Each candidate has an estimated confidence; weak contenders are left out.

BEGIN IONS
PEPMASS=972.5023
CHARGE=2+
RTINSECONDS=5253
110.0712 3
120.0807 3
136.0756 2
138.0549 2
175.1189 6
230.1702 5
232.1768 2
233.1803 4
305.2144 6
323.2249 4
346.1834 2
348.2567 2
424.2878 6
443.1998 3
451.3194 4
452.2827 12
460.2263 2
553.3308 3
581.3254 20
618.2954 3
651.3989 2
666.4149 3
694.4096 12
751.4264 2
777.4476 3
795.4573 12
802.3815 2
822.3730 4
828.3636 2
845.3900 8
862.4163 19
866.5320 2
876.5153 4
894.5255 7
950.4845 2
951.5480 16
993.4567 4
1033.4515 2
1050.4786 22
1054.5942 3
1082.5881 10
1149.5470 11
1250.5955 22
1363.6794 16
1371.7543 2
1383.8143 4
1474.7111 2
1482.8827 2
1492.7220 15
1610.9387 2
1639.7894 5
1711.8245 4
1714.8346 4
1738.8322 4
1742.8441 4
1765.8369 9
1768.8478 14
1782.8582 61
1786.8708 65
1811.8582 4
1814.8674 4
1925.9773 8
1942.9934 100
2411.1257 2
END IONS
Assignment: [+304.2071]-FEITVGMPFGTNGNR
Certainty: 99%
Close rivals: none in contention
Formula: C80[13C]7H135N21[15N]2O25S | Theoretical neutral mass: 1942.9896 Da | Error: +0.2 ppm | Cleavages seen: 11 of 14 | Protein: Wolframin ER transmembrane glycoprotein (Wfs1, E9PT53) | Protein positions: 830-844 | Residues whose order the peaks leave open: P8-F9, G10-T11, G13-N14
Assignments:
120.0807  imm. F
175.1189  y(1)
305.2144  intact tag
346.1834  y(3)
424.2878  a(1)
443.1998  y(4)-17
452.2827  b(1)
460.2263  y(4)
553.3308  a(2)
581.3254  b(2)
618.2954  y(6)
666.4149  a(3)
694.4096  b(3)
777.4476  b(4)-18
795.4573  b(4)
845.3900  y(8)-17
862.4163  y(8)
866.5320  a(5)
876.5153  b(5)-18
894.5255  b(5)
951.5480  b(6)
993.4567  y(9)
1033.4515  y(10)-17
1050.4786  y(10)
1054.5942  a(7)
1082.5881  b(7)
1149.5470  y(11)
1250.5955  y(12)
1363.6794  y(13)
1474.7111  y(14)-18
1492.7220  y(14)

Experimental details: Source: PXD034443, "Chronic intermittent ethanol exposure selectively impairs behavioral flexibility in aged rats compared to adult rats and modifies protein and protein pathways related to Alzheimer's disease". The sample is from Rattus norvegicus. The sample: material: hippocampus; time: aged (70 weeks old at start); tmt mix: ethanol gavage and water gavage rats; fraction: 14. Peptides were produced with trypsin as the protease. Instrument = Q Exactive HF.